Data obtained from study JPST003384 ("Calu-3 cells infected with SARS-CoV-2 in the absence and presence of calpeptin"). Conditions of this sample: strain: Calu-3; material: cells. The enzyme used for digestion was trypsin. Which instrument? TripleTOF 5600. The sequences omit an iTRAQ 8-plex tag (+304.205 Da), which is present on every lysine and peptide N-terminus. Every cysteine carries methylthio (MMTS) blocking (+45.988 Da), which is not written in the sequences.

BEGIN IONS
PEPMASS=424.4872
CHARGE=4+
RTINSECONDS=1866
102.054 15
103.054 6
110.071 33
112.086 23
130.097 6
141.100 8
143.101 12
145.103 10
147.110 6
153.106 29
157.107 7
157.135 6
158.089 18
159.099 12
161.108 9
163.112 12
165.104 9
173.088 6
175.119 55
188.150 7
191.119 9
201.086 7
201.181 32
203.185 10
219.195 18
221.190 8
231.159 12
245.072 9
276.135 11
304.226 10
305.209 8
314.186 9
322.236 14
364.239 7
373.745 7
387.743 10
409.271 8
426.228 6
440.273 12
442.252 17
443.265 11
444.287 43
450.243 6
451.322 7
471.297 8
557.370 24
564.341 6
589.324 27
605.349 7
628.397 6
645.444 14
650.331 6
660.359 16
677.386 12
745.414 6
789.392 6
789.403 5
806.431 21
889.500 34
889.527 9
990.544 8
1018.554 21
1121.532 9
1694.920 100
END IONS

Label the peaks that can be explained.
102.054 [E immonium], 112.086 [R-NH3 immonium], 157.107 [y1-H2O], 175.119 [y1], 231.159 [b1^2], 387.743 [b4^2], 442.252 [y3-NH3], 557.370 [b2-NH3], 589.324 [y4-NH3], 628.397 [b3-NH3], 645.444 [b3], 660.359 [y5-NH3], 677.386 [y5], 789.403 [y6-NH3], 806.431 [y6], 889.500 [b5], 1018.554 [b6], 1121.532 [y9], 1694.920 [p]

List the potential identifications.
RLAEDEAFQRR [99%]

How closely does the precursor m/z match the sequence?
Since the calculated m/z is 424.4864, the error works out to +1.8 ppm.

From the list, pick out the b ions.
b1, b3, b4, b5 and b6.

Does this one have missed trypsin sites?
2, located after R1 and R10.

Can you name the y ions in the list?
y1, y5, y6 and y9.